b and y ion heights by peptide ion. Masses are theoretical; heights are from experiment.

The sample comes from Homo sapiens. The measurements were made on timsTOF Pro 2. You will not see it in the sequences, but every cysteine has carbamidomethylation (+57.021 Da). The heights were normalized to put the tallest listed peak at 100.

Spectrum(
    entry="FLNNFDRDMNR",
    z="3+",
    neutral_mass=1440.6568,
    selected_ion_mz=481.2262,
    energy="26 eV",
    Mz=[261.160,346.169,375.203,403.682,420.202,477.217,534.238,535.229,591.259,647.802,691.330,751.341,806.357],
    h=[13,17,12,16,34,27,19,15,100,26,2,3,5],
    ann=["b2","y5²⁺","b3","y6²⁺","y3","y7²⁺","y8²⁺","y4","y9²⁺","y10²⁺","y5","b6","y6"]
)

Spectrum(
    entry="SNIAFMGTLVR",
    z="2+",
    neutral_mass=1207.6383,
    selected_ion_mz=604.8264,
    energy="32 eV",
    Mz=[202.082,315.166,386.203,387.271,488.319,533.272,545.341,664.312,676.381,823.449,894.487,1007.571],
    h=[83,41,58,23,47,25,58,13,54,100,67,31],
    ann=["b2","b3","b4","y3","y4","b5","y5","b6","y6","y7","y8","y9"]
)

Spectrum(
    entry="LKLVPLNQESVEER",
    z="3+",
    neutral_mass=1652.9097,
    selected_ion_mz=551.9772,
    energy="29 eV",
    Mz=[242.186,304.162,355.270,433.204,454.339,532.273,551.392,600.796,619.305,650.331,664.476,748.347,778.519,876.406,990.449,1103.533],
    h=[76,85,14,44,63,52,83,100,99,83,55,91,72,11,91,11],
    ann=["b2","y2","b3","y3","b4","y4","b5","y10²⁺","y5","y11²⁺","b6","y6","b7","y7","y8","y9"]
)

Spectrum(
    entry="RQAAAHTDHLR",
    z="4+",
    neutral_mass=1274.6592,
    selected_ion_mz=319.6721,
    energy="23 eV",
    Mz=[175.119,285.167,288.203,356.204,425.262,427.241,498.278,641.337,778.395],
    h=[69,66,32,26,100,15,30,21,21],
    ann=["y1","b2","y2","b3","y3","b4","b5","y5","y6"]
)

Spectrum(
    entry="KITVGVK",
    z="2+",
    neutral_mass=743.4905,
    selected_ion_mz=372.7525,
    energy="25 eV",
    Mz=[303.203,343.234,402.271,442.302,499.324,503.319,598.392,616.403],
    h=[100,47,21,29,18,26,18,39],
    ann=["y3","b3","y4","b4","b5","y5","b6","y6"]
)

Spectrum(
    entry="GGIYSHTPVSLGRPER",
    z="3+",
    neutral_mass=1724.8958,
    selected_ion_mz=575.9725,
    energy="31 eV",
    Mz=[364.214,401.214,457.264,500.248,505.791,556.315,557.315,614.337,615.289,624.844,668.360,716.336,749.892,806.434,1010.574],
    h=[34,8,53,42,83,57,50,33,20,100,60,32,57,35,21],
    ann=["y6²⁺","y3","y8²⁺","b10²⁺","y9²⁺","y10²⁺","y4","y5","b6","y11²⁺","y12²⁺","b7","y13²⁺","y14²⁺","y9"]
)

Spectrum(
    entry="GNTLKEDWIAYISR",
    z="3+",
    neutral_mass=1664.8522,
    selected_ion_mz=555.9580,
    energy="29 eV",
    Mz=[375.235,386.203,538.298,609.336,643.341,722.420,758.368,944.447,1023.526],
    h=[40,15,66,100,20,25,6,6,6],
    ann=["y3","b4","y4","y5","b6","y6","b7","b8","y8"]
)

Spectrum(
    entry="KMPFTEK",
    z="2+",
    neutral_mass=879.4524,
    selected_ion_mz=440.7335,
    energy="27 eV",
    Mz=[260.143,276.155,377.203,504.264,524.271,605.312,621.324,734.354,752.365],
    h=[14,21,54,26,51,12,100,14,31],
    ann=["b2","y2","y3","b4","y4","b5","y5","b6","y6"]
)

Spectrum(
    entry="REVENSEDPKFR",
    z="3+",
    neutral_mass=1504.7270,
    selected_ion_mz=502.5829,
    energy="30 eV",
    Mz=[274.171,286.151,322.187,385.219,439.722,450.282,514.262,547.335,628.305,662.362,715.337,791.405,844.380,959.406],
    h=[95,73,12,90,29,56,100,93,60,78,67,64,77,36],
    ann=["y4²⁺","b2","y2","b3","y7²⁺","y3","b4","y4","b5","y5","b6","y6","b7","b8"]
)

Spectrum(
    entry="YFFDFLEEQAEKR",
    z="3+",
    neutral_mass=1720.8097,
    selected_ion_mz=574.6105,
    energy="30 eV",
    Mz=[303.214,311.139,432.257,445.222,501.764,503.294,573.234,575.299,631.352,632.812,706.346,760.395,889.437,1002.521,1149.590],
    h=[22,73,49,28,54,47,45,58,81,47,52,100,100,26,25],
    ann=["y2","b2","y3","y7²⁺","y8²⁺","y4","b4","y9²⁺","y5","y10²⁺","y11²⁺","y6","y7","y8","y9"]
)

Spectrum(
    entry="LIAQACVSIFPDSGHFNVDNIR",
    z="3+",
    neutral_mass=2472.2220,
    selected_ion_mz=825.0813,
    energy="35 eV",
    Mz=[227.175,402.246,426.271,439.230,497.308,517.273,536.270,579.786,616.341,657.339,685.826,730.384,756.407,759.360,815.902,859.418,877.453,908.952,988.968,1014.512,1024.486,1088.516,1103.592,1124.034,1158.565,1180.576,1273.592,1370.645,1517.713],
    h=[68,34,55,20,59,9,37,39,26,70,100,46,9,42,90,48,16,21,59,19,36,40,8,42,10,10,16,48,29],
    ann=["b2","y3","b4","y7²⁺","b5","y4","y9²⁺","y10²⁺","y5","b6","y12²⁺","y6","b7","y13²⁺","y14²⁺","y15²⁺","y7","y16²⁺","y17²⁺","y8","y18²⁺","y19²⁺","b10","y20²⁺","y10","y21²⁺","y11","y12","y13"]
)

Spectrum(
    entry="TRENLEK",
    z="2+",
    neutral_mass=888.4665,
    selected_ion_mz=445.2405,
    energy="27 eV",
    Mz=[258.156,276.155,501.242,614.326,632.325,743.368],
    h=[72,37,100,53,23,86],
    ann=["b2","y2","b4","b5","y5","b6"]
)

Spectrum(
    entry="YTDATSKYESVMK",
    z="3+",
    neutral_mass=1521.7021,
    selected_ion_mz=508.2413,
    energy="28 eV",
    Mz=[464.254,486.247,536.771,552.230,572.289,593.296,623.285,629.803,680.327,756.360,884.455,971.487,1143.571],
    h=[16,79,31,34,100,36,69,91,79,31,37,51,37],
    ann=["y4","y8²⁺","y9²⁺","b5","y10²⁺","y5","b11²⁺","y11²⁺","y12²⁺","y6","y7","y8","y10"]
)